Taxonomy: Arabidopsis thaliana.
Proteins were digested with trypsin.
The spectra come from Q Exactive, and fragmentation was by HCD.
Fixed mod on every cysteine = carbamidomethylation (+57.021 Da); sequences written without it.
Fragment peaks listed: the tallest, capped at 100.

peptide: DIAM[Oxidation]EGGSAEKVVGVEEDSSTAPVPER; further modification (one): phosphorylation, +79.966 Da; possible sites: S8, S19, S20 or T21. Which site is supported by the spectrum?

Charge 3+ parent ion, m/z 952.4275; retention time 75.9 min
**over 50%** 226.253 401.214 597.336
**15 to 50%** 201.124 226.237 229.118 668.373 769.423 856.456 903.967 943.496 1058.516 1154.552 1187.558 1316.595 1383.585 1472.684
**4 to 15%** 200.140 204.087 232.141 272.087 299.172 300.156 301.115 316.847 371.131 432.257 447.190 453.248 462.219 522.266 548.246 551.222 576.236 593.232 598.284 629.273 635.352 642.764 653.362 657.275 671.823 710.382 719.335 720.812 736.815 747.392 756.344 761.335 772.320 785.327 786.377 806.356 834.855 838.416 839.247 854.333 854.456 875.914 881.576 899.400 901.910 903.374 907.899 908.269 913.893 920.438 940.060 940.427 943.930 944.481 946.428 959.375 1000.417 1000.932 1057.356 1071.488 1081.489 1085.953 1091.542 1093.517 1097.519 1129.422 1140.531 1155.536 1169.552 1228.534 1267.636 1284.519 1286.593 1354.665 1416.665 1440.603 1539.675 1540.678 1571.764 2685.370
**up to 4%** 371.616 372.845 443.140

y(11) at 1187.558, y(12) at 1316.595 and b(13) at 1383.585: consistent with S8, not with S19. Localization to S8 is in line with y(11) at 1187.558, y(12) at 1316.595 and b(13) at 1383.585; localization to S20 is not. The ions y(7) at 769.423, y(11) at 1187.558 and y(12) at 1316.595 fit S8 and not T21. It sits on S8: DIAM[Oxidation]EGGS[Phospho]AEKVVGVEEDSSTAPVPER.

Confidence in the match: 99%
Interpreted peaks: 201.12 = a(2), 229.12 = b(2), 299.17 = y(5)(2+), 300.16 = b(3), 401.21 = y(3), 447.19 = b(4), 576.24 = b(5), 593.23 = b(11)(2+), 597.34 = y(5), 642.76 = b(12)(2+), 668.37 = y(6), 671.82 = b(14)-H3PO4(2+), 720.81 = b(14)(2+), 761.34 = b(15)-H2O(2+), 769.42 = y(7), 786.38 = y(15)(2+), 834.86 = b(16)(2+), 856.46 = y(8), 899.40 = b(17)(2+), 907.90 = b(18)-H3PO4(2+), 943.50 = y(9), 946.43 = precursor-H2O(3+), 959.38 = b(10)-H3PO4, 1000.42 = b(19)(2+), 1057.36 = b(10), 1058.52 = y(10), 1085.95 = b(21)-NH3(2+), 1091.54 = y(22)-H3PO4(2+), 1140.53 = y(22)(2+), 1169.55 = y(11)-H2O, 1187.56 = y(11), 1284.52 = b(12), 1316.60 = y(12), 1383.59 = b(13), 1440.60 = b(14), 1472.68 = y(14), 1539.68 = b(15), 1540.68 = b(15) iso1, 1571.76 = y(15)